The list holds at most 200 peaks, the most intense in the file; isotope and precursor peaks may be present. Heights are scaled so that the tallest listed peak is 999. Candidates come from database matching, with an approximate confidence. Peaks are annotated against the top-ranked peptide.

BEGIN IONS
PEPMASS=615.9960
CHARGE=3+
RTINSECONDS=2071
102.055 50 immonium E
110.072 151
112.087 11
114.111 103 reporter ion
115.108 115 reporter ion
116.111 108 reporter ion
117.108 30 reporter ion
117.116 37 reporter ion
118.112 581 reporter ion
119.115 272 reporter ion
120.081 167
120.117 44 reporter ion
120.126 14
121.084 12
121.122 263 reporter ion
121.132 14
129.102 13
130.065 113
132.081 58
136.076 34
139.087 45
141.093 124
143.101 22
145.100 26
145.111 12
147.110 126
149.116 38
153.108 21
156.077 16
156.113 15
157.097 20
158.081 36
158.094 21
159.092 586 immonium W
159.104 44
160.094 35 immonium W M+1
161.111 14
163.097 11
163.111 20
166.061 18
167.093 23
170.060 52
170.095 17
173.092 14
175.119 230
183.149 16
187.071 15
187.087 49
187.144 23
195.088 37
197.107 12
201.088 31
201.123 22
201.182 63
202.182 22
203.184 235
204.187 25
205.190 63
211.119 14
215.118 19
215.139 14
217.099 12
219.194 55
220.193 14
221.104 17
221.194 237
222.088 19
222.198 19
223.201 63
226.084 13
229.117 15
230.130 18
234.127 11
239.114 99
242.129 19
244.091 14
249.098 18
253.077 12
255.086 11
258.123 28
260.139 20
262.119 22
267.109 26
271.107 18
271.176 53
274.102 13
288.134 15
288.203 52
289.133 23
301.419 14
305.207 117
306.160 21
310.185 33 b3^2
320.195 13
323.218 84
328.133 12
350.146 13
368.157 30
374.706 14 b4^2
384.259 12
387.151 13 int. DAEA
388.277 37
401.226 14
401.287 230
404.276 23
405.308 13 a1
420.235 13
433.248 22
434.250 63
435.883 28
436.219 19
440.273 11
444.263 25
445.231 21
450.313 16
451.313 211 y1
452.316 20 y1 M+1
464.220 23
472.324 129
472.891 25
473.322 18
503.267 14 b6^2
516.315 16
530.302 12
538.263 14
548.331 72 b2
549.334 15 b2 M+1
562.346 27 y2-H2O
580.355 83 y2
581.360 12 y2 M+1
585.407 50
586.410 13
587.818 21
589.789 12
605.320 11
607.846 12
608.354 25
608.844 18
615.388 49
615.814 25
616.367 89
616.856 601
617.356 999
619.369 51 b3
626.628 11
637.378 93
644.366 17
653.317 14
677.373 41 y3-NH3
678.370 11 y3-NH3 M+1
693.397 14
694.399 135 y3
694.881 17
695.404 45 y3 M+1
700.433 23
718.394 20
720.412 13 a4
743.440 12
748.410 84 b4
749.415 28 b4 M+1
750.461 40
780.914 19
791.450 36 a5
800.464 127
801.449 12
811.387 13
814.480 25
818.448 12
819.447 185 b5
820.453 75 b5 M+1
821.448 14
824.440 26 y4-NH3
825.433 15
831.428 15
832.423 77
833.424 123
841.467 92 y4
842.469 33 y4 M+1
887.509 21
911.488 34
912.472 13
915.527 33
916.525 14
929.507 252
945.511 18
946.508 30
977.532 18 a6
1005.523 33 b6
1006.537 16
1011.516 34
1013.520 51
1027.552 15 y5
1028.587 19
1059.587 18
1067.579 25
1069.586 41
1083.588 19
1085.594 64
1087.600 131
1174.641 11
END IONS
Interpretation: K(itraq8)DAEAWFNEK(itraq8) [85%]; or (itraq8)-KDAEAWFNEK(itraq8) [5%]
Modified residues: an iTRAQ 8-plex tag on K1 and an iTRAQ 8-plex tag on K10
Chemical formula: C70[13C]14H128N20[15N]2O24
Cleavages seen: 8 of 9
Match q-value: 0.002
Source protein: Keratin, type I cytoskeletal 10 (KRT10, P13645)
Residues: 334-343
Taxon: Homo sapiens
Measured neutral mass: 1844.966 Da

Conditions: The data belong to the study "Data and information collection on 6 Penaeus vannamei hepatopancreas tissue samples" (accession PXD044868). The material is from Penaeus vannamei. Experimental condition: material: hepatopancreas; treatment: white spot syndrome virus infection; time: 12 h post infection. Cleaved with trypsin. MS/MS acquired on Q Exactive HF.